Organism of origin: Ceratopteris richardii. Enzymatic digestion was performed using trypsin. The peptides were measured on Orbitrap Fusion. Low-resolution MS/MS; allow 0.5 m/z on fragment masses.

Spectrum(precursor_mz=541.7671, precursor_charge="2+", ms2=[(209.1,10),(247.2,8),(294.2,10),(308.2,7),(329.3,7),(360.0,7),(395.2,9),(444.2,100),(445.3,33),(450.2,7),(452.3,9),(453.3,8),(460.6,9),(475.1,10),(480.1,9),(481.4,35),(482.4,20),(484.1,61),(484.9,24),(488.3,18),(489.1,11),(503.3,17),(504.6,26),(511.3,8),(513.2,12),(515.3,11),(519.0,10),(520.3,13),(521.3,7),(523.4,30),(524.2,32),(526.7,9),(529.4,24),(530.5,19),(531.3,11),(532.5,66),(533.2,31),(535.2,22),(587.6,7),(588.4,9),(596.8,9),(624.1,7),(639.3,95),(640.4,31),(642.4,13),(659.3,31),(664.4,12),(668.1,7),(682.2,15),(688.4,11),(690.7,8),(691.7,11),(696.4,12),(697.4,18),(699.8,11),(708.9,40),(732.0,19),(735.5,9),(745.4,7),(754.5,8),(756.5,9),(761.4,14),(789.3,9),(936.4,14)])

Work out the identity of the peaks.
294.2 [y(2) +FK] | 395.2 [y(3) +T] | 639.3 [y(5) +PF] | 754.5 [y(6) +D] | 484.1 [y(8)++ +RG] | 329.3 [b(3) +DRG] | 444.2 [b(4) +D] | 688.4 [b(6) +PF] | 789.3 [b(7) +T] | 936.4 [b(8) +F] | 532.5 [parent-H2O++] | 445.3 [b(4) 13C] | 640.4 [y(5) 13C]

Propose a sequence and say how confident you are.
DRGDPFTFK (confidence 0.99)

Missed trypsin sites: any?
After R2; 1 in total.

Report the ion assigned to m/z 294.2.
The ion at m/z 294.2 is y(2), corresponding to the last 2 residues (FK), charge 1+.

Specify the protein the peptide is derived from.
peptidylprolyl isomerase (KP509_39G059500, A0A8T2Q1T4), residues 85 to 93.